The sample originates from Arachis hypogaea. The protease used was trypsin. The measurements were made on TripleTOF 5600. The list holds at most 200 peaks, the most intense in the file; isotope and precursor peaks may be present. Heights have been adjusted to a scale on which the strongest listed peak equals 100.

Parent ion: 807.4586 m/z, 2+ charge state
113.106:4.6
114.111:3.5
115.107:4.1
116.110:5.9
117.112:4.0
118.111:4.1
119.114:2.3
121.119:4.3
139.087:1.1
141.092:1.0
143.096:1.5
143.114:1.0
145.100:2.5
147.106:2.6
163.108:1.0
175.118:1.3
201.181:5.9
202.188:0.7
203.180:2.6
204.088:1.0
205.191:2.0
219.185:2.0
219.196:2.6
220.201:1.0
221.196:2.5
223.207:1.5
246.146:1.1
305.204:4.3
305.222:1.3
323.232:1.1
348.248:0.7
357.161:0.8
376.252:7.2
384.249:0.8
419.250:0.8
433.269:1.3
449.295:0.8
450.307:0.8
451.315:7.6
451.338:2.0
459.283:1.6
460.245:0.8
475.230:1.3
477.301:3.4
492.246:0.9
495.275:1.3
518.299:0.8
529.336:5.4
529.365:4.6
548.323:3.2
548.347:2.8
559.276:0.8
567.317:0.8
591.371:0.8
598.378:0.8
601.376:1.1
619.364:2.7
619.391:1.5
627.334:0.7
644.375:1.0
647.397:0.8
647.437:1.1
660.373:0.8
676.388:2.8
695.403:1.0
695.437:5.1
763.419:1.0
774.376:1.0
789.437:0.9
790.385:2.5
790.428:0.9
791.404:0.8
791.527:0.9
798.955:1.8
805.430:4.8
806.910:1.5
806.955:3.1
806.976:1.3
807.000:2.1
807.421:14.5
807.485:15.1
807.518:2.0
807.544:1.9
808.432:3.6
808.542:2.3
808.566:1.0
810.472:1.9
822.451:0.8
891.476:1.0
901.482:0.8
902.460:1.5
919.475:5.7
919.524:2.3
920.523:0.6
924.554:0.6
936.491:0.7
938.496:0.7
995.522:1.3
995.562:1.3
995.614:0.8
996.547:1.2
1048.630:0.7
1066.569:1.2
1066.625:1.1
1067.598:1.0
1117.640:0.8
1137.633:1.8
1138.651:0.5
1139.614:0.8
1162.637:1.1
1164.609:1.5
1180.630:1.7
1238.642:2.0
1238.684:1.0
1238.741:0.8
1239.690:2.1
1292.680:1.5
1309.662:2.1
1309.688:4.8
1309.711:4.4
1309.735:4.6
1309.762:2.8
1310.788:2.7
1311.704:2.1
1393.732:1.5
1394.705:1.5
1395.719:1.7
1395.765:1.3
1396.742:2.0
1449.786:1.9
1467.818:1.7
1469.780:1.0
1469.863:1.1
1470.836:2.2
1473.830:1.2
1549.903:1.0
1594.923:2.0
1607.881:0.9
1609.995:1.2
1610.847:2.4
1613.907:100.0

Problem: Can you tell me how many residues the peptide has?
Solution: It contains 10 residues.

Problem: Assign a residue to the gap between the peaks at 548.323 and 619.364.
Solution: The step is 71.041; alanine (A) has residue mass 71.037 and matches it.

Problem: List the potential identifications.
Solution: (+304.21)-ATAAGENPFK(+304.21)
ID confidence: 0.99

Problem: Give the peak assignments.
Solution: 451.315 = y1, 598.378 = y2, 695.437 = y3, 995.562 = y6, 1066.569 = y7, 1137.633 = y8, 1238.684 = y9, 376.252 = b1, 477.301 = b2, 548.323 = b3, 619.364 = b4, 676.388 = b5, 805.430 = b6, 919.475 = b7, 459.283 = b2-18, 902.460 = b7-17, 348.248 = a1, 449.295 = a2, 591.371 = a4, 891.476 = a7, 798.955 = precursor-17^2, 1613.907 = precursor, 113.106 = tag reporter, 114.111 = tag reporter, 115.107 = tag reporter, 116.110 = tag reporter, 117.112 = tag reporter, 118.111 = tag reporter, 119.114 = tag reporter, 121.119 = tag reporter

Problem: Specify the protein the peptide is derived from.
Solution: aconitate hydratase (Ahy_A08g039624, A0A445BWT0), residues 92 to 101; the same sequence is also encoded elsewhere (other genes: 1).

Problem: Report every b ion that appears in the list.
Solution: b1, b2, b3, b4, b5, b6 and b7.

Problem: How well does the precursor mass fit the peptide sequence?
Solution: The deviation from the calculated m/z of 807.4590 is -0.5 ppm.